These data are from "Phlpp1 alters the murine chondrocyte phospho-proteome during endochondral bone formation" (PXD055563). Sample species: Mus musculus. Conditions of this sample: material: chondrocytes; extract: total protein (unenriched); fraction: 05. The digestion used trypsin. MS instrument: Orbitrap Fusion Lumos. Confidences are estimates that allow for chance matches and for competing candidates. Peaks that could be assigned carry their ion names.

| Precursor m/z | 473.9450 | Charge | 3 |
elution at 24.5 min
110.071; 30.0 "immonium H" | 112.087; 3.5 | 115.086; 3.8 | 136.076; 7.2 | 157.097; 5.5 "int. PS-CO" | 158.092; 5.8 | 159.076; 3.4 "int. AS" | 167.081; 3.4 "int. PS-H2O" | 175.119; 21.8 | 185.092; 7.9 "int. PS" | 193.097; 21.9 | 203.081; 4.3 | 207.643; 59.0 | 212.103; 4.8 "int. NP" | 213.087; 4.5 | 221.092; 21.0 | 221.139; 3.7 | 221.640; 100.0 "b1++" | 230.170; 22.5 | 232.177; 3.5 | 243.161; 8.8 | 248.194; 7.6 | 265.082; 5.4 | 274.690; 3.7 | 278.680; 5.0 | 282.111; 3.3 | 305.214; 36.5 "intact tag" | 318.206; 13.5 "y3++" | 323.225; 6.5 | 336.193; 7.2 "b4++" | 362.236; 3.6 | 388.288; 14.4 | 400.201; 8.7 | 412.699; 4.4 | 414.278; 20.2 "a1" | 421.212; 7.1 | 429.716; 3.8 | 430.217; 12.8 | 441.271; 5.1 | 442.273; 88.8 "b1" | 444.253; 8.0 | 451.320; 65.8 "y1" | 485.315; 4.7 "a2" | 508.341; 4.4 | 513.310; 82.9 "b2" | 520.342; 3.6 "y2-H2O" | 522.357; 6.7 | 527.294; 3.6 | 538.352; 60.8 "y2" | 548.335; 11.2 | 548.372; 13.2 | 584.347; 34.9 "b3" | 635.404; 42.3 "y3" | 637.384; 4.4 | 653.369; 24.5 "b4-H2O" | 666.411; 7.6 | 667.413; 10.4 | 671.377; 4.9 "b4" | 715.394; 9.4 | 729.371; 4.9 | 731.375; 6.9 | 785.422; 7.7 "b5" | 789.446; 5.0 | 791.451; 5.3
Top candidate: (tmtpro)-HAASNPSK(tmtpro), 0.99
PTMs: a TMTpro tag on the N-terminus and a TMTpro tag on K8
Elemental formula: C49[13C]14H104N14[15N]4O18
Calculated mass: 1418.8127 Da
Mass error: +0.3 ppm
Matched intensity: 63%
Cleavages seen: 7 of 7
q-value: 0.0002
Protein match: Heterogeneous nuclear ribonucleoprotein U-like protein 1 (Hnrnpul1, Q8VDM6)
Position in protein: 442-449
Protein's organism: Mus musculus
Order not fixed by the main ion series: none